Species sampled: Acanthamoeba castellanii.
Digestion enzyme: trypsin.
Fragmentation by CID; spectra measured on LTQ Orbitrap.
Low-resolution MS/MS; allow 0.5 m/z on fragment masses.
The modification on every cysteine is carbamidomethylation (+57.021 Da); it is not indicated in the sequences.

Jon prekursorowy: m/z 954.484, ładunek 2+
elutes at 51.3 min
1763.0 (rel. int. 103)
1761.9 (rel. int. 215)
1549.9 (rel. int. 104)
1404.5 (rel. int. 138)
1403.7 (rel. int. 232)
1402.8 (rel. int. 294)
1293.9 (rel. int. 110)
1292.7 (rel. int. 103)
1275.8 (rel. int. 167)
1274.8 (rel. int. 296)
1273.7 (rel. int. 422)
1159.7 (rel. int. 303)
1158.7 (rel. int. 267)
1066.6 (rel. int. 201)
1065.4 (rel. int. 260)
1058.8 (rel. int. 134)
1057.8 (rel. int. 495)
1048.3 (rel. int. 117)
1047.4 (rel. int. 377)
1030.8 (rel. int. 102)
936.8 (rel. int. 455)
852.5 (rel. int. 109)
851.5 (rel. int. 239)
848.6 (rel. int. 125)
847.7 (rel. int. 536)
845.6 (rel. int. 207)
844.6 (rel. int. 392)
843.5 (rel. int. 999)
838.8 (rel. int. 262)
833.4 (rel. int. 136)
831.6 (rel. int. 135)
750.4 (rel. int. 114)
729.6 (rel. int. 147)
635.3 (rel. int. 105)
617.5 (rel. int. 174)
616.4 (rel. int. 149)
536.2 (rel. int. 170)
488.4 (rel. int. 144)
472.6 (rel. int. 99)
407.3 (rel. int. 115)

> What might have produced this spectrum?
VDYGAEDTTINLQELVK, 0.99

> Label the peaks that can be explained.
843.5 y7, 847.7 y15 2+, 1057.8 y9, 1273.7 y11, 844.6 y7 iso1, 1274.8 y11 iso1, 1402.8 y12, 1158.7 y10, 1065.4 b10, 851.5 b8, 1761.9 b16, 1066.6 b10 iso1, 617.5 b6-H2O, 616.4 y5, 729.6 y6, 488.4 y4, 833.4 b8-H2O, 1058.8 y9 iso1, 407.3 a4, 750.4 b7, 852.5 b8 iso1, 635.3 b6, 1549.9 b14, 1763.0 b16 iso1, 1292.7 b12

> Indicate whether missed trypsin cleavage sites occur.
Count: 0.

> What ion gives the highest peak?
The ion y7 accounts for m/z 843.5: the last 7 residues (NLQELVK), charge 1+.

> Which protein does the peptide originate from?
DUF1838 domain-containing protein (ACA1_090280, L8GUQ6), residues 23 to 39.